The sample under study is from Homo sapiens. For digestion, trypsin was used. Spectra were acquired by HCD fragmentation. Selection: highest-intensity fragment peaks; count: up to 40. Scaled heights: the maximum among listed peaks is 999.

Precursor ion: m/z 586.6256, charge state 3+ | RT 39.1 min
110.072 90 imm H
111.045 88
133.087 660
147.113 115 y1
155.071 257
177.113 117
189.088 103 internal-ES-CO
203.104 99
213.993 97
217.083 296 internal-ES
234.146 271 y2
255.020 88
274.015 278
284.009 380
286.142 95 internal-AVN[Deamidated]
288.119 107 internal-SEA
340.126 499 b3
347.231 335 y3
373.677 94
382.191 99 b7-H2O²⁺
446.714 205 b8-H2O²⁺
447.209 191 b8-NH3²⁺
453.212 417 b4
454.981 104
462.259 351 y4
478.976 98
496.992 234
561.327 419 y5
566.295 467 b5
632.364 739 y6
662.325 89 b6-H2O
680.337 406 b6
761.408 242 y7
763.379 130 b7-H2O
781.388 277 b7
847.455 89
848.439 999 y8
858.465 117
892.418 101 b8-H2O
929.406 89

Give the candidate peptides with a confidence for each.
SDHLINTESEAVN[Deamidated]LSK [very high, 99%]

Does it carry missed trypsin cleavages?
No, none.

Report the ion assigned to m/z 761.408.
The ion y7 accounts for m/z 761.408: the last 7 residues (EAVNLSK), charge 1+.

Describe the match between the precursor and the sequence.
The calculated m/z is 586.6233, so the error is +4.0 ppm.